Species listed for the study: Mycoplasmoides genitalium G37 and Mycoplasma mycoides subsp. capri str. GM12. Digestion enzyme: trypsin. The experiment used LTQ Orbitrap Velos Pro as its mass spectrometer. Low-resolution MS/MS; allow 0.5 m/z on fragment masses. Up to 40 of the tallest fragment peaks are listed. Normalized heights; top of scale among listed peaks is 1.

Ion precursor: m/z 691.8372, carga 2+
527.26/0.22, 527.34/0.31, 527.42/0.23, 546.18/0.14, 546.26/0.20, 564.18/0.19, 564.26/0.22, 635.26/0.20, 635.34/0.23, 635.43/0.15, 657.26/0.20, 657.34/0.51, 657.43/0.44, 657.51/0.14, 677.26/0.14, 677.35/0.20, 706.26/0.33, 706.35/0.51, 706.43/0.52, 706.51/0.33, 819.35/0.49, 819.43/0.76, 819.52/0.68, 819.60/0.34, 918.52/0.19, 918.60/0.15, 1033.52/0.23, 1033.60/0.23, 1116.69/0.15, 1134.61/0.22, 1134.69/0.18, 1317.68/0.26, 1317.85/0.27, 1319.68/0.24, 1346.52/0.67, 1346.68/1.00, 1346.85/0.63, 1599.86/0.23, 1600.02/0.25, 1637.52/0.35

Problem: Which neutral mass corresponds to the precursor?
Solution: Multiplying (m/z − 1.00728) by 2 gives a neutral mass of 1381.660 Da.

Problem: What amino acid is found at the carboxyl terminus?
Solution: It is arginine (R).

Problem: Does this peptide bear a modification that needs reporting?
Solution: Yes, it carries oxidation on M1.

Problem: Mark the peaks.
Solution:
ion	m/z
y7	819.43
y6	706.43
y9	1033.60
y5	635.34
b5	564.26
y10	1134.61
b5-H2O	546.26
b6	677.35
y8	918.52
y10-H2O	1116.69

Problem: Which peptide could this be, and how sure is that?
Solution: M(ox)TTDVIADMLTR, 0.99

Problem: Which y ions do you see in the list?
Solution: y5, y6, y7, y8, y9 and y10.